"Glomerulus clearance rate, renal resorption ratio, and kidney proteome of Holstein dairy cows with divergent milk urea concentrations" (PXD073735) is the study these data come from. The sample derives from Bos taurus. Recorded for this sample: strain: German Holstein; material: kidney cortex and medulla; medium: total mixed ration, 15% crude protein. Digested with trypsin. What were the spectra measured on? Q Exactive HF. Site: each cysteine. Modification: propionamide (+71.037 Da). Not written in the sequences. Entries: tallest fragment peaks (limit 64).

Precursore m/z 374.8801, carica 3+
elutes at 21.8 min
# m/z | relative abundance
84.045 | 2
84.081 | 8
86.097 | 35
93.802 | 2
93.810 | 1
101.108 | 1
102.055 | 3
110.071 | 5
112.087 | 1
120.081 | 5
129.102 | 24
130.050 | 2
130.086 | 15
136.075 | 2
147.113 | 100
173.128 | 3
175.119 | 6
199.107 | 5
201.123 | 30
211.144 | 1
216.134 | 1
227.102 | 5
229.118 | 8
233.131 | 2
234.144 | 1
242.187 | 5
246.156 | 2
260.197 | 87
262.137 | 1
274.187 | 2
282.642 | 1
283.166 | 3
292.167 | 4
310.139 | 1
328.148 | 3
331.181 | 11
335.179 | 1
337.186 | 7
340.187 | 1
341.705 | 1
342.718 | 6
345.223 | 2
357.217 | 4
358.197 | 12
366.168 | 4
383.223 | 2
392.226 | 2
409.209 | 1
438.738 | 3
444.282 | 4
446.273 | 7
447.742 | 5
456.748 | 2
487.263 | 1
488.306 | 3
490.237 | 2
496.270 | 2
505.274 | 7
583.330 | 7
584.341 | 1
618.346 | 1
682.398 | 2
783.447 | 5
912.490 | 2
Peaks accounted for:
175.119	y1
274.187	y2
345.223	y3
446.273	y4
583.330	y5
292.167	y5²⁺
682.398	y6
341.705	y6²⁺
783.447	y7
392.226	y7²⁺
912.490	y8
456.748	y8²⁺
505.274	y9²⁺
337.186	y9³⁺
211.144	b2
340.187	b3
283.166	y5-H2O²⁺
383.223	y7-H2O²⁺
447.742	y8-H2O²⁺
496.270	y9-H2O²⁺
310.139	PET-H2O internal
328.148	PET internal
84.045	immonium E-H2O
86.097	immonium L/I
102.055	immonium E
110.071	immonium H
112.087	immonium R-NH3
Ranked matches:
* LPETVHTAVR (99%)
Modified residues: none
Molecular formula: C49H83N15O15
Precursor error: -0.7 ppm
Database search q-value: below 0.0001
Protein's organism: Bos taurus
Order taken from the database: none